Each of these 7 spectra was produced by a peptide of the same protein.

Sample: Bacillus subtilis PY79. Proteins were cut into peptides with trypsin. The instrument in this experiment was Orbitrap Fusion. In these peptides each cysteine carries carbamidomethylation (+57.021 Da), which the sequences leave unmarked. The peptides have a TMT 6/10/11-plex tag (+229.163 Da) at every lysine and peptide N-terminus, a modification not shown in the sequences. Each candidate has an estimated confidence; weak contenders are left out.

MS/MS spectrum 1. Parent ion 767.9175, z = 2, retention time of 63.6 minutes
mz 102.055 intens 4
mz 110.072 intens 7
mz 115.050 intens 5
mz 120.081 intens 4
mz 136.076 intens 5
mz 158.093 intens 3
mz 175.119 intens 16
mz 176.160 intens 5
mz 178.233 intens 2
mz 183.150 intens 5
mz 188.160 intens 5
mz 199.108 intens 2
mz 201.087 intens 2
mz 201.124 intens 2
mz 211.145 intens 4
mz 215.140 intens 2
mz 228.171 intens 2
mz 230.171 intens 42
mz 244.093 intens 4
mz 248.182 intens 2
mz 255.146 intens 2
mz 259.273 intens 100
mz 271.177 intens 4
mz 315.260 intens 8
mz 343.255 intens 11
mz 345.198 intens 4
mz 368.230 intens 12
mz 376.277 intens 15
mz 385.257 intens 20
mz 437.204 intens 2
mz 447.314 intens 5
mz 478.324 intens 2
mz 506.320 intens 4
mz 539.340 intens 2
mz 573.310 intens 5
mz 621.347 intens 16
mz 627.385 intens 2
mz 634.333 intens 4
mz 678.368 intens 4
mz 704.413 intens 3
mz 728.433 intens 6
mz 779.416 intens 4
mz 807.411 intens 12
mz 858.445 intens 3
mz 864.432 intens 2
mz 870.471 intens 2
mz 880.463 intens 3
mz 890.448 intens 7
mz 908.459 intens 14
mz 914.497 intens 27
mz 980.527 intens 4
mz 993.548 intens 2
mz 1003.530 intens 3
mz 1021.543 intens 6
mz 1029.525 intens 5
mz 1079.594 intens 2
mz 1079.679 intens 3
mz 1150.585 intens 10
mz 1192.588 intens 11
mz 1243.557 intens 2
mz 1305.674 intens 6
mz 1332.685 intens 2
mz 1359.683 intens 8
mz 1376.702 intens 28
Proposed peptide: LYDGETLEPLR, probability 0.99
Peak identities:
mz 102.055 intens 4 [immonium E]
mz 110.072 intens 7 [none]
mz 115.050 intens 5 [none]
mz 120.081 intens 4 [none]
mz 136.076 intens 5 [immonium Y]
mz 158.093 intens 3 [y1-NH3]
mz 175.119 intens 16 [y1]
mz 176.160 intens 5 [none]
mz 178.233 intens 2 [none]
mz 183.150 intens 5 [none]
mz 188.160 intens 5 [none]
mz 199.108 intens 2 [none]
mz 201.087 intens 2 [none]
mz 201.124 intens 2 [none]
mz 211.145 intens 4 [none]
mz 215.140 intens 2 [none]
mz 228.171 intens 2 [none]
mz 230.171 intens 42 [tag ion]
mz 244.093 intens 4 [none]
mz 248.182 intens 2 [none]
mz 255.146 intens 2 [none]
mz 259.273 intens 100 [none]
mz 271.177 intens 4 [y2-NH3]
mz 315.260 intens 8 [a1]
mz 343.255 intens 11 [b1]
mz 345.198 intens 4 [none]
mz 368.230 intens 12 [y3-NH3]
mz 376.277 intens 15 [none]
mz 385.257 intens 20 [y3]
mz 437.204 intens 2 [none]
mz 447.314 intens 5 [none]
mz 478.324 intens 2 [a2]
mz 506.320 intens 4 [b2]
mz 539.340 intens 2 [none]
mz 573.310 intens 5 [none]
mz 621.347 intens 16 [b3]
mz 627.385 intens 2 [y5]
mz 634.333 intens 4 [none]
mz 678.368 intens 4 [b4]
mz 704.413 intens 3 [none]
mz 728.433 intens 6 [y6]
mz 779.416 intens 4 [a5]
mz 807.411 intens 12 [b5]
mz 858.445 intens 3 [none]
mz 864.432 intens 2 [none]
mz 870.471 intens 2 [none]
mz 880.463 intens 3 [a6]
mz 890.448 intens 7 [b6-H2O]
mz 908.459 intens 14 [b6]
mz 914.497 intens 27 [y8]
mz 980.527 intens 4 [none]
mz 993.548 intens 2 [a7]
mz 1003.530 intens 3 [b7-H2O]
mz 1021.543 intens 6 [b7]
mz 1029.525 intens 5 [y9]
mz 1079.594 intens 2 [none]
mz 1079.679 intens 3 [none]
mz 1150.585 intens 10 [b8]
mz 1192.588 intens 11 [y10]
mz 1243.557 intens 2 [none]
mz 1305.674 intens 6 [none]
mz 1332.685 intens 2 [none]
mz 1359.683 intens 8 [none]
mz 1376.702 intens 28 [none]

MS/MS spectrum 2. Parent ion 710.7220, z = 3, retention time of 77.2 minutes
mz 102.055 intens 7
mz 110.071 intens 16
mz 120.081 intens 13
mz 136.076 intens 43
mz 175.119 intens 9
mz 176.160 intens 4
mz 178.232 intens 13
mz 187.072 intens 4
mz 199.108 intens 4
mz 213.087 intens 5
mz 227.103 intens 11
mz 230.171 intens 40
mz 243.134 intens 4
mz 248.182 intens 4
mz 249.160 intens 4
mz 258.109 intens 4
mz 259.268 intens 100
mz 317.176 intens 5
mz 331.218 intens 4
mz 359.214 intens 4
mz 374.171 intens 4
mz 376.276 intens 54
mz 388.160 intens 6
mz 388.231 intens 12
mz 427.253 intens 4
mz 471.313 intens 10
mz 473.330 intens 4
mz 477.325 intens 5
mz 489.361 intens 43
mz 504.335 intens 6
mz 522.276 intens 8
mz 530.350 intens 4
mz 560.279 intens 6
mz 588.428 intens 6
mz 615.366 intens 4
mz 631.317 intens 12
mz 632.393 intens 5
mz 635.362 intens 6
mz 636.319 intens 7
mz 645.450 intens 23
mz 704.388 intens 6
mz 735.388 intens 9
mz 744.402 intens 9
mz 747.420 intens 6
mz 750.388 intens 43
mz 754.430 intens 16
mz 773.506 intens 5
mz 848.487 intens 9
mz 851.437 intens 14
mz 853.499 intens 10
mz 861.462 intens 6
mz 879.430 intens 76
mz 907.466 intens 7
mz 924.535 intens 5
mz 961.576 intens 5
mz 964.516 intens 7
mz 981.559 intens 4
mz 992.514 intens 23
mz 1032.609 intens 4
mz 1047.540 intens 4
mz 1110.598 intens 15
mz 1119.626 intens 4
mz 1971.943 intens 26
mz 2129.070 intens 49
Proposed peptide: LQPEGVAGELYIAGDGVGR, probability 0.90
Peak identities:
mz 102.055 intens 7 [immonium E]
mz 110.071 intens 16 [none]
mz 120.081 intens 13 [none]
mz 136.076 intens 43 [immonium Y]
mz 175.119 intens 9 [y1]
mz 176.160 intens 4 [none]
mz 178.232 intens 13 [none]
mz 187.072 intens 4 [none]
mz 199.108 intens 4 [none]
mz 213.087 intens 5 [none]
mz 227.103 intens 11 [none]
mz 230.171 intens 40 [tag ion]
mz 243.134 intens 4 [none]
mz 248.182 intens 4 [none]
mz 249.160 intens 4 [none]
mz 258.109 intens 4 [none]
mz 259.268 intens 100 [none]
mz 317.176 intens 5 [none]
mz 331.218 intens 4 [none]
mz 359.214 intens 4 [none]
mz 374.171 intens 4 [none]
mz 376.276 intens 54 [none]
mz 388.160 intens 6 [none]
mz 388.231 intens 12 [y4]
mz 427.253 intens 4 [none]
mz 471.313 intens 10 [b2]
mz 473.330 intens 4 [none]
mz 477.325 intens 5 [none]
mz 489.361 intens 43 [none]
mz 504.335 intens 6 [none]
mz 522.276 intens 8 [none]
mz 530.350 intens 4 [none]
mz 560.279 intens 6 [y6]
mz 588.428 intens 6 [none]
mz 615.366 intens 4 [none]
mz 631.317 intens 12 [y7]
mz 632.393 intens 5 [none]
mz 635.362 intens 6 [none]
mz 636.319 intens 7 [none]
mz 645.450 intens 23 [none]
mz 704.388 intens 6 [none]
mz 735.388 intens 9 [none]
mz 744.402 intens 9 [y8]
mz 747.420 intens 6 [none]
mz 750.388 intens 43 [none]
mz 754.430 intens 16 [b5]
mz 773.506 intens 5 [none]
mz 848.487 intens 9 [none]
mz 851.437 intens 14 [none]
mz 853.499 intens 10 [b6]
mz 861.462 intens 6 [none]
mz 879.430 intens 76 [none]
mz 907.466 intens 7 [y9]
mz 924.535 intens 5 [b7]
mz 961.576 intens 5 [none]
mz 964.516 intens 7 [none]
mz 981.559 intens 4 [b8]
mz 992.514 intens 23 [none]
mz 1032.609 intens 4 [none]
mz 1047.540 intens 4 [none]
mz 1110.598 intens 15 [b9]
mz 1119.626 intens 4 [none]
mz 1971.943 intens 26 [none]
mz 2129.070 intens 49 [none]
Probable co-eluting peptide: EYLDEIYNSQGVLK (3+), giving 376.28: y1 | 489.36: y2 | 522.28: b2 | 588.43: y3 | 635.36: b3 | 645.45: y4 | 750.39: b4 | 773.51: y5 | 879.43: b5 | 992.51: b6

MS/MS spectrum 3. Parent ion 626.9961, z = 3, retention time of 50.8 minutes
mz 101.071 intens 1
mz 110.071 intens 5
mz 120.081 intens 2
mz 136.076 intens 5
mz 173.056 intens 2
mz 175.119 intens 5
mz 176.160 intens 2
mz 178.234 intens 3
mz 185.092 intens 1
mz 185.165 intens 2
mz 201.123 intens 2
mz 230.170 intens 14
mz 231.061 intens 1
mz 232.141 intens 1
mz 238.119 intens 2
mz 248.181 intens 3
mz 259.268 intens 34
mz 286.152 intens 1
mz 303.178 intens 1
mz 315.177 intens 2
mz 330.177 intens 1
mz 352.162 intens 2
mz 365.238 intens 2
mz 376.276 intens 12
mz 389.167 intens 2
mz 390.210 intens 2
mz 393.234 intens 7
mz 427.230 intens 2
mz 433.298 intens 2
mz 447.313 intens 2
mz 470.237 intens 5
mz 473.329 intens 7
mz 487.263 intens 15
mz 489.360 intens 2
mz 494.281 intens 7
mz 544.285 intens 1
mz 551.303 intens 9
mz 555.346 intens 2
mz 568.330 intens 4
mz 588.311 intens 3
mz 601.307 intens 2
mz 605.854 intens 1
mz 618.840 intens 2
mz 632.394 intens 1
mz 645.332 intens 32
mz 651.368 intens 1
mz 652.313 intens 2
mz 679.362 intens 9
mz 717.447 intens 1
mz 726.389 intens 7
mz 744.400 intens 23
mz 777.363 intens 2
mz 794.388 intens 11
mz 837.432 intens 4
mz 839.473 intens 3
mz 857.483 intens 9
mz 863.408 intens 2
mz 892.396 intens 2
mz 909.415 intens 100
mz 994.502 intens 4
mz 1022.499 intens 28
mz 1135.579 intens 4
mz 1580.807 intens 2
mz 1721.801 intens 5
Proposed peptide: YTGQDDIIVGTPSAGR, probability 0.99
Peak identities:
mz 101.071 intens 1 [immonium Q]
mz 110.071 intens 5 [none]
mz 120.081 intens 2 [none]
mz 136.076 intens 5 [immonium Y]
mz 173.056 intens 2 [none]
mz 175.119 intens 5 [y1]
mz 176.160 intens 2 [none]
mz 178.234 intens 3 [none]
mz 185.092 intens 1 [int. PS]
mz 185.165 intens 2 [none]
mz 201.123 intens 2 [none]
mz 230.170 intens 14 [tag ion]
mz 231.061 intens 1 [int. DD]
mz 232.141 intens 1 [y2]
mz 238.119 intens 2 [none]
mz 248.181 intens 3 [none]
mz 259.268 intens 34 [none]
mz 286.152 intens 1 [y3-NH3]
mz 303.178 intens 1 [y3]
mz 315.177 intens 2 [none]
mz 330.177 intens 1 [none]
mz 352.162 intens 2 [none]
mz 365.238 intens 2 [a1]
mz 376.276 intens 12 [none]
mz 389.167 intens 2 [none]
mz 390.210 intens 2 [y4]
mz 393.234 intens 7 [b1]
mz 427.230 intens 2 [none]
mz 433.298 intens 2 [none]
mz 447.313 intens 2 [none]
mz 470.237 intens 5 [y5-NH3]
mz 473.329 intens 7 [none]
mz 487.263 intens 15 [y5]
mz 489.360 intens 2 [none]
mz 494.281 intens 7 [b2]
mz 544.285 intens 1 [none]
mz 551.303 intens 9 [b3]
mz 555.346 intens 2 [none]
mz 568.330 intens 4 [none]
mz 588.311 intens 3 [y6]
mz 601.307 intens 2 [none]
mz 605.854 intens 1 [none]
mz 618.840 intens 2 [none]
mz 632.394 intens 1 [none]
mz 645.332 intens 32 [y7]
mz 651.368 intens 1 [a4]
mz 652.313 intens 2 [none]
mz 679.362 intens 9 [b4]
mz 717.447 intens 1 [none]
mz 726.389 intens 7 [y8-H2O]
mz 744.400 intens 23 [y8]
mz 777.363 intens 2 [b5-NH3]
mz 794.388 intens 11 [b5]
mz 837.432 intens 4 [none]
mz 839.473 intens 3 [y9-H2O]
mz 857.483 intens 9 [y9]
mz 863.408 intens 2 [none]
mz 892.396 intens 2 [b6-NH3]
mz 909.415 intens 100 [b6]
mz 994.502 intens 4 [a7]
mz 1022.499 intens 28 [b7]
mz 1135.579 intens 4 [b8]
mz 1580.807 intens 2 [none]
mz 1721.801 intens 5 [none]

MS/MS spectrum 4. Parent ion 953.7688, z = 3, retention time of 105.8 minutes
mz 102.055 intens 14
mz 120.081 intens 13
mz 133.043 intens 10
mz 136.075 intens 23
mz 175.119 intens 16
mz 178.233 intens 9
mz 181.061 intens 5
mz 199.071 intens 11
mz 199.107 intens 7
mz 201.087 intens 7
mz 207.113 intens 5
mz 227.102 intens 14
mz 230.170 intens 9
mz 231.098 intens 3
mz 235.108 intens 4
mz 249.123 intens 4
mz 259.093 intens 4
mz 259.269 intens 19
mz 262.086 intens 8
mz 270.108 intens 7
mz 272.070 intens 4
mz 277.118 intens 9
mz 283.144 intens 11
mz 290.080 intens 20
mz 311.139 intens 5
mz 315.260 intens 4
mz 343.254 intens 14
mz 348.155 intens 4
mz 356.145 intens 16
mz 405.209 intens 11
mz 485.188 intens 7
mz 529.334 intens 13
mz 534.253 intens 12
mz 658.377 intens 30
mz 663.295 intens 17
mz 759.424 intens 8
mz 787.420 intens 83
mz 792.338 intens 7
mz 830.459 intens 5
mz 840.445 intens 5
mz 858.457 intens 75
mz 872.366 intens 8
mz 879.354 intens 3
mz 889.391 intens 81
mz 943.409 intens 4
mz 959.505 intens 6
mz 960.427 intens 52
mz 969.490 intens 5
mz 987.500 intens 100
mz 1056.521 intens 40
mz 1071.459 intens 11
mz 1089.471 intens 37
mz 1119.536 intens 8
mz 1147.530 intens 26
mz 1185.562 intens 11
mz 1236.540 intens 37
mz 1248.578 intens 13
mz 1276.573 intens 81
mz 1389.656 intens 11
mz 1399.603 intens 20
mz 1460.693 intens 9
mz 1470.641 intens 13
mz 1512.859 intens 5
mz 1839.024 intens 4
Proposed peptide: IWEEAECEIAYFEAPEEETER, probability 0.99
Peak identities:
mz 102.055 intens 14 [immonium E]
mz 120.081 intens 13 [immonium F]
mz 133.043 intens 10 [immonium C(cam)]
mz 136.075 intens 23 [immonium Y]
mz 175.119 intens 16 [y1]
mz 178.233 intens 9 [none]
mz 181.061 intens 5 [none]
mz 199.071 intens 11 [none]
mz 199.107 intens 7 [int. PE-CO]
mz 201.087 intens 7 [int. EA]
mz 207.113 intens 5 [int. AY-CO]
mz 227.102 intens 14 [int. PE]
mz 230.170 intens 9 [tag ion]
mz 231.098 intens 3 [int. ET]
mz 235.108 intens 4 [int. AY]
mz 249.123 intens 4 [int. FE-CO]
mz 259.093 intens 4 [int. EE]
mz 259.269 intens 19 [none]
mz 262.086 intens 8 [int. EC-CO]
mz 270.108 intens 7 [none]
mz 272.070 intens 4 [int. EC-H2O]
mz 277.118 intens 9 [int. FE]
mz 283.144 intens 11 [int. YF-CO]
mz 290.080 intens 20 [int. EC]
mz 311.139 intens 5 [int. YF]
mz 315.260 intens 4 [a1]
mz 343.254 intens 14 [b1]
mz 348.155 intens 4 [int. FEA]
mz 356.145 intens 16 [int. PEE]
mz 405.209 intens 11 [y3]
mz 485.188 intens 7 [int. PEEE]
mz 529.334 intens 13 [b2]
mz 534.253 intens 12 [y4]
mz 658.377 intens 30 [b3]
mz 663.295 intens 17 [y5]
mz 759.424 intens 8 [a4]
mz 787.420 intens 83 [b4]
mz 792.338 intens 7 [y6]
mz 830.459 intens 5 [a5]
mz 840.445 intens 5 [b5-H2O]
mz 858.457 intens 75 [b5]
mz 872.366 intens 8 [y7-NH3]
mz 879.354 intens 3 [none]
mz 889.391 intens 81 [y7]
mz 943.409 intens 4 [y8-NH3]
mz 959.505 intens 6 [a6]
mz 960.427 intens 52 [y8]
mz 969.490 intens 5 [b6-H2O]
mz 987.500 intens 100 [b6]
mz 1056.521 intens 40 [none]
mz 1071.459 intens 11 [y9-H2O]
mz 1089.471 intens 37 [y9]
mz 1119.536 intens 8 [a7]
mz 1147.530 intens 26 [b7]
mz 1185.562 intens 11 [none]
mz 1236.540 intens 37 [y10]
mz 1248.578 intens 13 [a8]
mz 1276.573 intens 81 [b8]
mz 1389.656 intens 11 [b9]
mz 1399.603 intens 20 [y11]
mz 1460.693 intens 9 [b10]
mz 1470.641 intens 13 [y12]
mz 1512.859 intens 5 [none]
mz 1839.024 intens 4 [none]

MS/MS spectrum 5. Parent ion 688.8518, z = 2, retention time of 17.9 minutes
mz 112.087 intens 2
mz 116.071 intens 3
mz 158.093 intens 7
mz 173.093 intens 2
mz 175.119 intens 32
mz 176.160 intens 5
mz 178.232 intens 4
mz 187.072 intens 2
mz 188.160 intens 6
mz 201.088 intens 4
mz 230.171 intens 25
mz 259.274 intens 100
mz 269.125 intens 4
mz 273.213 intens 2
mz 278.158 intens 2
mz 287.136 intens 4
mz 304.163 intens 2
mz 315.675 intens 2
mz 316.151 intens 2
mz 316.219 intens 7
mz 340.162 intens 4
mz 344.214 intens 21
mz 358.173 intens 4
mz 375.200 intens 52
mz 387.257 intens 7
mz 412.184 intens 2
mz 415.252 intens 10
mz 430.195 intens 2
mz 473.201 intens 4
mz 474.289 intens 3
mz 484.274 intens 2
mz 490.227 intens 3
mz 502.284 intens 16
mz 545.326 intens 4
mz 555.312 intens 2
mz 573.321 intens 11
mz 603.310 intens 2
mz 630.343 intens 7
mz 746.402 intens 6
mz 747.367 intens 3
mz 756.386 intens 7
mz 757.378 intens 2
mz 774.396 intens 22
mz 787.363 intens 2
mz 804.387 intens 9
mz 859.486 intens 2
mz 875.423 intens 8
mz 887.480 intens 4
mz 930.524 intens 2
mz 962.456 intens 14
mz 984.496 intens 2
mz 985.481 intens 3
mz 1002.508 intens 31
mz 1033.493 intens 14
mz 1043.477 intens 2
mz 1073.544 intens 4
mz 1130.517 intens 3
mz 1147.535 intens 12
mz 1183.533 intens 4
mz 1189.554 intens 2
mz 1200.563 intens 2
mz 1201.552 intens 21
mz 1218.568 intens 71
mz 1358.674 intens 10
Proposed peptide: NASAGGSLDAER, probability 0.99
Peak identities:
mz 112.087 intens 2 [immonium R-NH3]
mz 116.071 intens 3 [none]
mz 158.093 intens 7 [y1-NH3]
mz 173.093 intens 2 [int. AE-CO]
mz 175.119 intens 32 [y1]
mz 176.160 intens 5 [none]
mz 178.232 intens 4 [none]
mz 187.072 intens 2 [int. DA]
mz 188.160 intens 6 [none]
mz 201.088 intens 4 [int. AE]
mz 230.171 intens 25 [tag ion]
mz 259.274 intens 100 [none]
mz 269.125 intens 4 [none]
mz 273.213 intens 2 [none]
mz 278.158 intens 2 [none]
mz 287.136 intens 4 [y2-NH3]
mz 304.163 intens 2 [y2]
mz 315.675 intens 2 [none]
mz 316.151 intens 2 [int. SLD]
mz 316.219 intens 7 [a1]
mz 340.162 intens 4 [none]
mz 344.214 intens 21 [b1]
mz 358.173 intens 4 [y3-NH3]
mz 375.200 intens 52 [y3]
mz 387.257 intens 7 [a2]
mz 412.184 intens 2 [none]
mz 415.252 intens 10 [b2]
mz 430.195 intens 2 [none]
mz 473.201 intens 4 [y4-NH3]
mz 474.289 intens 3 [a3]
mz 484.274 intens 2 [b3-H2O]
mz 490.227 intens 3 [y4]
mz 502.284 intens 16 [b3]
mz 545.326 intens 4 [a4]
mz 555.312 intens 2 [b4-H2O]
mz 573.321 intens 11 [b4]
mz 603.310 intens 2 [y5]
mz 630.343 intens 7 [b5]
mz 746.402 intens 6 [a7]
mz 747.367 intens 3 [y7]
mz 756.386 intens 7 [b7-H2O]
mz 757.378 intens 2 [none]
mz 774.396 intens 22 [b7]
mz 787.363 intens 2 [y8-NH3]
mz 804.387 intens 9 [y8]
mz 859.486 intens 2 [a8]
mz 875.423 intens 8 [y9]
mz 887.480 intens 4 [b8]
mz 930.524 intens 2 [none]
mz 962.456 intens 14 [y10]
mz 984.496 intens 2 [b9-H2O]
mz 985.481 intens 3 [b9-NH3]
mz 1002.508 intens 31 [b9]
mz 1033.493 intens 14 [y11]
mz 1043.477 intens 2 [none]
mz 1073.544 intens 4 [b10]
mz 1130.517 intens 3 [none]
mz 1147.535 intens 12 [none]
mz 1183.533 intens 4 [none]
mz 1189.554 intens 2 [none]
mz 1200.563 intens 2 [none]
mz 1201.552 intens 21 [none]
mz 1218.568 intens 71 [none]
mz 1358.674 intens 10 [none]

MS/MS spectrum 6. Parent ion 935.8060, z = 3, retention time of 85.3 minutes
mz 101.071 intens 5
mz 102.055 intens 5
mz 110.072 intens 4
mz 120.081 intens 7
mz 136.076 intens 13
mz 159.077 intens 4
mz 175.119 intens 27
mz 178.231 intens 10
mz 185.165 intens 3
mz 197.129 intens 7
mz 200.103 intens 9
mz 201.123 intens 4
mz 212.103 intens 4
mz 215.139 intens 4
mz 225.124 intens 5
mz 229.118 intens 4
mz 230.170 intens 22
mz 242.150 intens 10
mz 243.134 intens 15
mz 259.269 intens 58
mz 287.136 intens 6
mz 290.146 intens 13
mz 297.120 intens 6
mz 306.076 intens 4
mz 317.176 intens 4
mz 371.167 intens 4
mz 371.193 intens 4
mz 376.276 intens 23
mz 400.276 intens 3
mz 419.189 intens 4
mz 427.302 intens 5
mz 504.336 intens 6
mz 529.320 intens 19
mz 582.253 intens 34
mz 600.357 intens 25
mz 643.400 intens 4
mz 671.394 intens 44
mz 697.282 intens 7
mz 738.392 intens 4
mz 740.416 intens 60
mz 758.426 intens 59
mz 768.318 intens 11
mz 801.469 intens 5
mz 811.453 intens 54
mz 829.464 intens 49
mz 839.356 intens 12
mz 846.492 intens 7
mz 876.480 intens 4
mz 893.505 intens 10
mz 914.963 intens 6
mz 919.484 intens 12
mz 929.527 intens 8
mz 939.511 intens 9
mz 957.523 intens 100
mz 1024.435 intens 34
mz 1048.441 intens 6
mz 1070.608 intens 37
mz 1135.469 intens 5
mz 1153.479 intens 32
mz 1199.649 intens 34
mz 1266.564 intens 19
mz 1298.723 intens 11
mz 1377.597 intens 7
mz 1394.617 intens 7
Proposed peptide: GLEAASAQLEVIQIEGQAADYEDR, probability 0.99
Peak identities:
mz 101.071 intens 5 [immonium Q]
mz 102.055 intens 5 [immonium E]
mz 110.072 intens 4 [none]
mz 120.081 intens 7 [none]
mz 136.076 intens 13 [immonium Y]
mz 159.077 intens 4 [int. AS]
mz 175.119 intens 27 [y1]
mz 178.231 intens 10 [none]
mz 185.165 intens 3 [none]
mz 197.129 intens 7 [none]
mz 200.103 intens 9 [int. AQ]
mz 201.123 intens 4 [int. EV-CO]
mz 212.103 intens 4 [none]
mz 215.139 intens 4 [int. LE-CO]
mz 225.124 intens 5 [int. LE-H2O]
mz 229.118 intens 4 [int. EV]
mz 230.170 intens 22 [tag ion]
mz 242.150 intens 10 [int. QL]
mz 243.134 intens 15 [int. LE]
mz 259.269 intens 58 [none]
mz 287.136 intens 6 [int. SAQ]
mz 290.146 intens 13 [y2]
mz 297.120 intens 6 [none]
mz 306.076 intens 4 [none]
mz 317.176 intens 4 [none]
mz 371.167 intens 4 [none]
mz 371.193 intens 4 [int. QLE]
mz 376.276 intens 23 [none]
mz 400.276 intens 3 [b2]
mz 419.189 intens 4 [y3]
mz 427.302 intens 5 [none]
mz 504.336 intens 6 [none]
mz 529.320 intens 19 [b3]
mz 582.253 intens 34 [y4]
mz 600.357 intens 25 [b4]
mz 643.400 intens 4 [a5]
mz 671.394 intens 44 [b5]
mz 697.282 intens 7 [y5]
mz 738.392 intens 4 [none]
mz 740.416 intens 60 [b6-H2O]
mz 758.426 intens 59 [b6]
mz 768.318 intens 11 [y6]
mz 801.469 intens 5 [a7]
mz 811.453 intens 54 [b7-H2O]
mz 829.464 intens 49 [b7]
mz 839.356 intens 12 [y7]
mz 846.492 intens 7 [none]
mz 876.480 intens 4 [none]
mz 893.505 intens 10 [none]
mz 914.963 intens 6 [none]
mz 919.484 intens 12 [none]
mz 929.527 intens 8 [a8]
mz 939.511 intens 9 [b8-H2O]
mz 957.523 intens 100 [b8]
mz 1024.435 intens 34 [y9]
mz 1048.441 intens 6 [none]
mz 1070.608 intens 37 [b9]
mz 1135.469 intens 5 [y10-H2O]
mz 1153.479 intens 32 [y10]
mz 1199.649 intens 34 [b10]
mz 1266.564 intens 19 [y11]
mz 1298.723 intens 11 [b11]
mz 1377.597 intens 7 [y12-NH3]
mz 1394.617 intens 7 [y12]

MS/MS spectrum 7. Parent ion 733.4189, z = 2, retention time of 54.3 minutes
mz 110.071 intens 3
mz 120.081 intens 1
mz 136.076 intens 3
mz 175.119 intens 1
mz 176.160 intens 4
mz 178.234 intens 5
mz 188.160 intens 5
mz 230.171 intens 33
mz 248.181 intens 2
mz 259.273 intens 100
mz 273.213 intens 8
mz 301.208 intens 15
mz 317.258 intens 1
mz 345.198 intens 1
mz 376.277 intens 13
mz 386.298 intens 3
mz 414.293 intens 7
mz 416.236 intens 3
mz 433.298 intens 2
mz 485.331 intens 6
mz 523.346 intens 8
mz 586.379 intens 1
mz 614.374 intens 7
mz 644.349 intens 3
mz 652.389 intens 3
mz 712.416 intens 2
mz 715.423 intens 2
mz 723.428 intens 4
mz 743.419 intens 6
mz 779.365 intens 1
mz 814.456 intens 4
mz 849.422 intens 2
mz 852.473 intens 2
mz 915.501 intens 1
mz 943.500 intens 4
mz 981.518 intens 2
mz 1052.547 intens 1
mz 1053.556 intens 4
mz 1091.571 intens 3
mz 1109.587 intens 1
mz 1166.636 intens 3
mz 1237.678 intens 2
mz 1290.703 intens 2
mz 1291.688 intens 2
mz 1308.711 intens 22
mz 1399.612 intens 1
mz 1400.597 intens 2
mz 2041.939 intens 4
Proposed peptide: ALAEEAEFK, probability 0.99
Peak identities:
mz 110.071 intens 3 [none]
mz 120.081 intens 1 [immonium F]
mz 136.076 intens 3 [none]
mz 175.119 intens 1 [none]
mz 176.160 intens 4 [none]
mz 178.234 intens 5 [none]
mz 188.160 intens 5 [none]
mz 230.171 intens 33 [tag ion]
mz 248.181 intens 2 [none]
mz 259.273 intens 100 [none]
mz 273.213 intens 8 [a1]
mz 301.208 intens 15 [b1]
mz 317.258 intens 1 [none]
mz 345.198 intens 1 [none]
mz 376.277 intens 13 [y1]
mz 386.298 intens 3 [a2]
mz 414.293 intens 7 [b2]
mz 416.236 intens 3 [none]
mz 433.298 intens 2 [none]
mz 485.331 intens 6 [b3]
mz 523.346 intens 8 [y2]
mz 586.379 intens 1 [a4]
mz 614.374 intens 7 [b4]
mz 644.349 intens 3 [none]
mz 652.389 intens 3 [y3]
mz 712.416 intens 2 [none]
mz 715.423 intens 2 [a5]
mz 723.428 intens 4 [y4]
mz 743.419 intens 6 [b5]
mz 779.365 intens 1 [none]
mz 814.456 intens 4 [b6]
mz 849.422 intens 2 [none]
mz 852.473 intens 2 [y5]
mz 915.501 intens 1 [a7]
mz 943.500 intens 4 [b7]
mz 981.518 intens 2 [y6]
mz 1052.547 intens 1 [y7]
mz 1053.556 intens 4 [none]
mz 1091.571 intens 3 [none]
mz 1109.587 intens 1 [none]
mz 1166.636 intens 3 [none]
mz 1237.678 intens 2 [none]
mz 1290.703 intens 2 [none]
mz 1291.688 intens 2 [none]
mz 1308.711 intens 22 [none]
mz 1399.612 intens 1 [none]
mz 1400.597 intens 2 [none]
mz 2041.939 intens 4 [none]

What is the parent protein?
Surfactin synthase subunit 1 (srfAA, P27206).